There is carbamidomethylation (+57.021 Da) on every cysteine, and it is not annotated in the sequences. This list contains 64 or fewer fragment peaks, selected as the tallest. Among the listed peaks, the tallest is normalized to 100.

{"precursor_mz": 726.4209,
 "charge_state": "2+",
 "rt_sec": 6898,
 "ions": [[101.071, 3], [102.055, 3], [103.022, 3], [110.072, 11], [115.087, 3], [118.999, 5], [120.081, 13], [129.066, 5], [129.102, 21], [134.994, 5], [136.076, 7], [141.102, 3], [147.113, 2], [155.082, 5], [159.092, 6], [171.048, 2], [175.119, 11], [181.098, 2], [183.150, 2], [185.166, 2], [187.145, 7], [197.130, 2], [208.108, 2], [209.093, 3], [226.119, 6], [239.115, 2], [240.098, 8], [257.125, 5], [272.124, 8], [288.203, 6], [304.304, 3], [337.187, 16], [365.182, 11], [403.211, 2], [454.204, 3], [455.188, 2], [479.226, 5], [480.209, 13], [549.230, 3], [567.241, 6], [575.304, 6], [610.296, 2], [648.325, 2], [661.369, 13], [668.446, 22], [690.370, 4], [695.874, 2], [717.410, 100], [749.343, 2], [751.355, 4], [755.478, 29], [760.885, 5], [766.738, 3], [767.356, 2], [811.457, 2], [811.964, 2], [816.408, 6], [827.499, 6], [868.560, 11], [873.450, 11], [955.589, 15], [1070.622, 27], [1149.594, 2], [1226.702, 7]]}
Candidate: QPGVDSLSPVALLR [99%]
Modifications: none | Molecular formula: C64H110N18O20 | Theoretical neutral mass: 1450.8144 Da | Mass error: +8.9 ppm | From protein: Zinc finger MYM-type protein 5 (ZMYM5, Q9UJ78) | Position in protein: 211-224
What each peak is: y1 (175.119), y2 (288.203), y6 (668.446), y7 (755.478), y8 (868.560), y9 (955.589), y10 (1070.622), y12 (1226.702), b2 (226.119), b2-18 (208.108), b2-17 (209.093), b4-17 (365.182), b5-18 (479.226), b5-17 (480.209), b6-17 (567.241), b8-17 (767.356), a1 (101.071), p-18(2+) (717.410), int(PG) (155.082), int(PV) (197.130), int(GVD) (272.124)

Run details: The sample was taken from Homo sapiens. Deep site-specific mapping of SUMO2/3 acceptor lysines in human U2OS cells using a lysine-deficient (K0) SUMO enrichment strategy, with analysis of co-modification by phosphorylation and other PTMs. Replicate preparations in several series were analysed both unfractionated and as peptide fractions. Conditions of this sample: strain: U2OS; material: cells; method: Q Exactive HF. Protein digestion was performed with trypsin. Fragmentation technique: HCD.